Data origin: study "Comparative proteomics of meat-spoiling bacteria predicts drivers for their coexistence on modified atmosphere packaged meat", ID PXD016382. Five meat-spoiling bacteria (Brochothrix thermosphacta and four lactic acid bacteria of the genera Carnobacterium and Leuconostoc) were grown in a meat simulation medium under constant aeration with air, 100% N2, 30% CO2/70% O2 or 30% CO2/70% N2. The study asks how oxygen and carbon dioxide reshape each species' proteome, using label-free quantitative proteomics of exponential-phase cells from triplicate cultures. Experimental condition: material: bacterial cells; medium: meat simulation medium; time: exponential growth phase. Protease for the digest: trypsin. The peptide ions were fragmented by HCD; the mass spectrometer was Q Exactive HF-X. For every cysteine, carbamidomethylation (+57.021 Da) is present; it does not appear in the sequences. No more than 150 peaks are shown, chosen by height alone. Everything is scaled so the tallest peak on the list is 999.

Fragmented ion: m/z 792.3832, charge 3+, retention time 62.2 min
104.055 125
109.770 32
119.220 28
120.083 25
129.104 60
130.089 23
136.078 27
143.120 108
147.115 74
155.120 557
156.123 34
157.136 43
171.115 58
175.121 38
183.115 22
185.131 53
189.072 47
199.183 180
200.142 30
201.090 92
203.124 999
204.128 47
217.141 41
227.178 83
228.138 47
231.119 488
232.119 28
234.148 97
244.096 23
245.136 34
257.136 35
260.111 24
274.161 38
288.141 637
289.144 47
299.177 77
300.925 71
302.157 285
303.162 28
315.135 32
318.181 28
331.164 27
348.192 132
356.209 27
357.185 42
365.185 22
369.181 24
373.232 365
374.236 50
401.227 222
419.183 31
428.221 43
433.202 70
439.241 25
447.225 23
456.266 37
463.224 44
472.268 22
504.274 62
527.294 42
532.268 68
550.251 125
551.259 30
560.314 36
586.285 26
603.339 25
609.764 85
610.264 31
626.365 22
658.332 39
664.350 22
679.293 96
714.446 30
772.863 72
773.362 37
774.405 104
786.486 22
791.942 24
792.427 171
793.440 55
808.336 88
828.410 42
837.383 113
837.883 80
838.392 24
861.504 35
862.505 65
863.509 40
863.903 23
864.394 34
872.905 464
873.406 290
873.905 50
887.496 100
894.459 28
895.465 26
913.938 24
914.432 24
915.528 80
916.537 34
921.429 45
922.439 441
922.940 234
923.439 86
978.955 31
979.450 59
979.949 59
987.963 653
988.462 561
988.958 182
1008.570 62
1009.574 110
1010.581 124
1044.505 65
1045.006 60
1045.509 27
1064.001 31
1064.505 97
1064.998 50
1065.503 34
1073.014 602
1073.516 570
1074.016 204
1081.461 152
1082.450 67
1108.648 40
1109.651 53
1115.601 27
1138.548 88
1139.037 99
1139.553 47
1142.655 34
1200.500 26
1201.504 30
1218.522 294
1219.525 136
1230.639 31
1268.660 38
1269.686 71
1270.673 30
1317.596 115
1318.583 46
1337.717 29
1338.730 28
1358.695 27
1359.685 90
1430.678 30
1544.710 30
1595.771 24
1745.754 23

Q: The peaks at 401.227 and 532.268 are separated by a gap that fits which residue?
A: The gap equals 131.041 and corresponds to methionine (M), which has a residue mass of 131.040.

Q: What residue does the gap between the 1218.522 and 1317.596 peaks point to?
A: Subtraction gives 99.074, which matches the residue mass of valine (V) (99.068).

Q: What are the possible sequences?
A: VMGIMVAENLVHCIEESDNSK
Match probability: 99%

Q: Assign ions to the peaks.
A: [(147.115, "y(1)"), (234.148, "y(2)"), (348.192, "y(3)"), (463.224, "y(4)"), (550.251, "y(5)"), (679.293, "y(6)"), (808.336, "y(7)"), (921.429, "y(8)"), (1081.461, "y(9)"), (1218.522, "y(10)"), (609.764, "y(10)^2+"), (1317.596, "y(11)"), (1430.678, "y(12)"), (1544.710, "y(13)"), (772.863, "y(13)^2+"), (837.383, "y(14)^2+"), (872.905, "y(15)^2+"), (922.439, "y(16)^2+"), (987.963, "y(17)^2+"), (1044.505, "y(18)^2+"), (1073.014, "y(19)^2+"), (231.119, "b(2)"), (288.141, "b(3)"), (401.227, "b(4)"), (532.268, "b(5)"), (129.104, "y(1)-H2O"), (130.089, "y(1)-NH3"), (331.164, "y(3)-NH3"), (1200.500, "y(10)-H2O"), (1201.504, "y(10)-NH3"), (863.903, "y(15)-H2O^2+"), (864.394, "y(15)-NH3^2+"), (978.955, "y(17)-H2O^2+"), (979.450, "y(17)-NH3^2+"), (1064.001, "y(19)-H2O^2+"), (1064.505, "y(19)-NH3^2+"), (203.124, "a(2)"), (373.232, "a(4)"), (504.274, "a(5)"), (143.120, "internal GI-CO"), (171.115, "internal GI"), (189.072, "internal MG"), (200.142, "internal NL-CO"), (201.090, "internal AE"), (217.141, "internal IM-CO"), (228.138, "internal NL"), (244.096, "internal EN"), (245.136, "internal IM"), (302.157, "internal MGI"), (315.135, "internal AEN"), (428.221, "internal AENL"), (433.202, "internal MGIM"), (104.055, "imm(M)"), (204.128, "a(2) isotope"), (289.144, "b(3) isotope"), (303.162, "internal MGI isotope"), (374.236, "a(4) isotope"), (551.259, "y(5) isotope"), (610.264, "y(10)^2+ isotope"), (773.362, "y(13)^2+ isotope"), (837.883, "y(14)^2+ isotope"), (838.392, "y(14)^2+ 2nd isotope"), (873.406, "y(15)^2+ isotope"), (873.905, "y(15)^2+ 2nd isotope"), (922.940, "y(16)^2+ isotope"), (923.439, "y(16)^2+ 2nd isotope"), (979.949, "y(17)-NH3^2+ isotope"), (988.462, "y(17)^2+ isotope"), (988.958, "y(17)^2+ 2nd isotope"), (1045.006, "y(18)^2+ isotope"), (1045.509, "y(18)^2+ 2nd isotope"), (1064.998, "y(19)-NH3^2+ isotope"), (1065.503, "y(19)-NH3^2+ 2nd isotope"), (1073.516, "y(19)^2+ isotope"), (1074.016, "y(19)^2+ 2nd isotope"), (1219.525, "y(10) isotope")]

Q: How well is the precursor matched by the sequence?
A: That is an error of +13.1 ppm, since the calculated m/z is 792.3728.

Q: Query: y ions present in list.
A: y1, y2, y3, y4, y5, y6, y7, y8, y9, y10, y11, y12, y13, y14, y15, y16, y17, y18 and y19.